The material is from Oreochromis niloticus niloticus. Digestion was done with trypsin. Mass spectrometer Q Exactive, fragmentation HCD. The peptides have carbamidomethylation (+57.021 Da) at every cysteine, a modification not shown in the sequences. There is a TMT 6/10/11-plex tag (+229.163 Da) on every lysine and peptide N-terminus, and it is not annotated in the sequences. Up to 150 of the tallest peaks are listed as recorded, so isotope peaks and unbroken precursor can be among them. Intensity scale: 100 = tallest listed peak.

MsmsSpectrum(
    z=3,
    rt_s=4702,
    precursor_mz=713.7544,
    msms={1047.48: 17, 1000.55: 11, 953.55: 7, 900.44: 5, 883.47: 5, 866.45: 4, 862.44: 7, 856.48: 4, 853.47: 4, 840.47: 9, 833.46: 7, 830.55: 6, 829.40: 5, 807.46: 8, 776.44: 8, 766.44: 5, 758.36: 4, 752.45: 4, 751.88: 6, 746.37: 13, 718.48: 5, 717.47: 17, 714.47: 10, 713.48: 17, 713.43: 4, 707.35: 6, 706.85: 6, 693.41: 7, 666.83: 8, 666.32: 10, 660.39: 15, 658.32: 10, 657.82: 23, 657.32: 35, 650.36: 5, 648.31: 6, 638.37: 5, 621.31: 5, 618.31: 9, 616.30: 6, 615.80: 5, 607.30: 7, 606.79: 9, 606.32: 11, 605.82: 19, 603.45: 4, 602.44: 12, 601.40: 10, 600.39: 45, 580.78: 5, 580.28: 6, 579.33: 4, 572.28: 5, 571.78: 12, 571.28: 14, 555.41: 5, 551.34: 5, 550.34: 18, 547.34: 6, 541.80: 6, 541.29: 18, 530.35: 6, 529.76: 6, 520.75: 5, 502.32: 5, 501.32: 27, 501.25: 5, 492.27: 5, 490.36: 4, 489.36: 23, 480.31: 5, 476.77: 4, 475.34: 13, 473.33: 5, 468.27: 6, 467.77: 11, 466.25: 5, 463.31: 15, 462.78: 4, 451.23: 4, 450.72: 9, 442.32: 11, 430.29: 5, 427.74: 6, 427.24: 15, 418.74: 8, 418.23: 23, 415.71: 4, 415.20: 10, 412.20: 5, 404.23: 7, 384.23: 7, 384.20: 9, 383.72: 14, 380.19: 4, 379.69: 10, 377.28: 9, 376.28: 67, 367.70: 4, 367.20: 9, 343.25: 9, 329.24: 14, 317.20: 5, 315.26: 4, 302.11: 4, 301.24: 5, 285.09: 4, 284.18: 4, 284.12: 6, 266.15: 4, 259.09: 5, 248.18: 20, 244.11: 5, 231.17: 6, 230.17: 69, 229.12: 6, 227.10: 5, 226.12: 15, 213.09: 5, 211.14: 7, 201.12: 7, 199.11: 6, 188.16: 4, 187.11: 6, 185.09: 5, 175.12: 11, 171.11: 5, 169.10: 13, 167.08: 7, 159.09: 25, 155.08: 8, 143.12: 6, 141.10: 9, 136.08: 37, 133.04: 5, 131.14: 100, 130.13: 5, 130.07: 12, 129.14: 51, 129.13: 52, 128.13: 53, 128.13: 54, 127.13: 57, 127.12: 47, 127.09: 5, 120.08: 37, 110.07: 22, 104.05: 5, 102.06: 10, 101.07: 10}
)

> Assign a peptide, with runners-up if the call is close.
IHSAQSVEEVLDIIK
Probability: 0.99
Alternative assignments: nothing close

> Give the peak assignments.
tag reporter at 131.14; intact tag at 230.17; y1 at 376.28; tag reporter at 127.13; tag reporter at 128.13; tag reporter at 128.13; tag reporter at 129.13; tag reporter at 129.14; tag reporter at 127.12; b6-H2O^2 at 418.23; y2 at 489.36; imm H at 110.07; b9^2 at 605.82; b8^2 at 541.29; y4 at 717.47; b6^2 at 427.24; b5^2 at 383.72; y3 at 602.44; b9^2 13C at 606.32; b7-H2O^2 at 467.77; imm E at 102.06; imm Q at 101.07; y1 13C at 377.28; b1 at 343.25; b6-H2O^2 13C at 418.74; b5^2 13C at 384.23; y5 at 830.55; intact tag 13C at 231.17; b7-H2O^2 13C at 468.27; b8^2 13C at 541.80; b6^2 13C at 427.74; b2 at 480.31; tag reporter at 130.13; b5 at 766.44; y4 13C at 718.48; b3^2 at 284.18; y3 13C at 603.45; b7^2 at 476.77; y2 13C at 490.36; b6 at 853.47; a1 at 315.26

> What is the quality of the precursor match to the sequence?
The calculated m/z is 713.7524, so the error is +2.9 ppm.